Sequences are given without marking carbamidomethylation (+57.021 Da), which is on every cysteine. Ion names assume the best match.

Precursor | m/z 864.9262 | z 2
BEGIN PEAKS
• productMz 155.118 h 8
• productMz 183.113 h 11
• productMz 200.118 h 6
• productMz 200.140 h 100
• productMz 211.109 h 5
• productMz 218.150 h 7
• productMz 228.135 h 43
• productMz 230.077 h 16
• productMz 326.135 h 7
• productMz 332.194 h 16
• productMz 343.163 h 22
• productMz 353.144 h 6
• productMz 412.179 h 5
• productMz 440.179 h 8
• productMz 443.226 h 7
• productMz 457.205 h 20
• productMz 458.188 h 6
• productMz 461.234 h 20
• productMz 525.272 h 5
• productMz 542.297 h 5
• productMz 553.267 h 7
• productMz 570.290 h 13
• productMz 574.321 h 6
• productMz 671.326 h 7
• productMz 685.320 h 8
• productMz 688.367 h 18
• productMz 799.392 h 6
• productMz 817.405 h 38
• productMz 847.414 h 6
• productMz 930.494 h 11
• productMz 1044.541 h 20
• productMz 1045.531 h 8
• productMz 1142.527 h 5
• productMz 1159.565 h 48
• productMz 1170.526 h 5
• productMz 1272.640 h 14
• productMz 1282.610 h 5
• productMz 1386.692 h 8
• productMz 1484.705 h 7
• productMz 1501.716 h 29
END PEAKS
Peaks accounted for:
* 218.150 = y2
* 332.194 = y3
* 461.234 = y4
* 574.321 = y5
* 688.367 = y6
* 817.405 = y7
* 930.494 = y8
* 1044.541 = y9
* 1159.565 = y10
* 1272.640 = y11
* 1386.692 = y12
* 1501.716 = y13
* 228.135 = b2
* 343.163 = b3
* 457.205 = b4
* 570.290 = b5
* 685.320 = b6
* 443.226 = y4-H2O
* 799.392 = y7-H2O
* 1142.527 = y10-NH3
* 1484.705 = y13-NH3
* 211.109 = b2-NH3
* 326.135 = b3-NH3
* 440.179 = b4-NH3
* 553.267 = b5-NH3
* 200.140 = a2
* 542.297 = a5
* 230.077 = internal DN
* 458.188 = internal DNID
Best match: NIDNIDNIENIENAK (high, 99%)
Chemical formula: C71H117N21O29
Calculated monoisotopic mass: 1727.8326 Da
Matched intensity: 88%
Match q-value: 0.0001
Precursor neutral mass: 1727.838 Da
Order not fixed by the main ion series: N1-I2, A14-K15

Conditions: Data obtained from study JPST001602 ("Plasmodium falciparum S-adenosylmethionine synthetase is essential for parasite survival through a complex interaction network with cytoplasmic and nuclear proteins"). Recorded for this sample: organism: Plasmodium falciparum; strain: NF54; extract: streptavidin pull-down of biotinylated proteins; method: nanoLC-MS/MS Orbitrap Exploris 480 DDA positive mode. Proteins were subjected to digestion with trypsin. MS/MS fragmentation: HCD.